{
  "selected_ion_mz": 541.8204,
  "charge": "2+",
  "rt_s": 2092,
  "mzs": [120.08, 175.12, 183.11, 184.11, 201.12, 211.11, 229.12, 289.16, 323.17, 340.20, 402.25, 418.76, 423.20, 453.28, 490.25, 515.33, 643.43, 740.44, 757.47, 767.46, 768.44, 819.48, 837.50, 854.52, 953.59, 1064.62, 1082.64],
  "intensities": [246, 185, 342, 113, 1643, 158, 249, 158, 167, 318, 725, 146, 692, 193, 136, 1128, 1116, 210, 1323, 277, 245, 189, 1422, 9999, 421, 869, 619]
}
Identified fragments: y_1 (175.12) | a_2 (201.12) | b_2-H2O (211.11) | b_2 (229.12) | y_2 (289.16) | int. PNK (340.20) | y_3 (402.25) | int. PNKI (453.28) | y_4 (515.33) | y_5 (643.43) | y_6-NH3 (740.44) | y_6 (757.47) | y_7-NH3 (837.50) | y_7 (854.52) | y_8 (953.59) | prec (1082.64)
Assignment: EVPNKIINR
Estimated probability: 99%
Other candidates: -
Modified residues: none
Monoisotopic mass: 1081.6244 Da
Precursor error: +1.7 ppm
Explained intensity: 85%
Bonds covered: 8 of 8
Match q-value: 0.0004

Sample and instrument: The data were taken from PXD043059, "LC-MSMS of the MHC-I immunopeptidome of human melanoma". Species of origin: Homo sapiens. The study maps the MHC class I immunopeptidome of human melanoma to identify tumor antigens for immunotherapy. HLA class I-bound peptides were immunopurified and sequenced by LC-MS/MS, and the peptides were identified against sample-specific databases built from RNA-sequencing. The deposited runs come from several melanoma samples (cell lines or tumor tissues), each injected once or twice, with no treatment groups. Recorded for this sample: extract: MHC class I immunoprecipitated peptides. The workflow contained no protease digestion step. Instrument = orbitrap.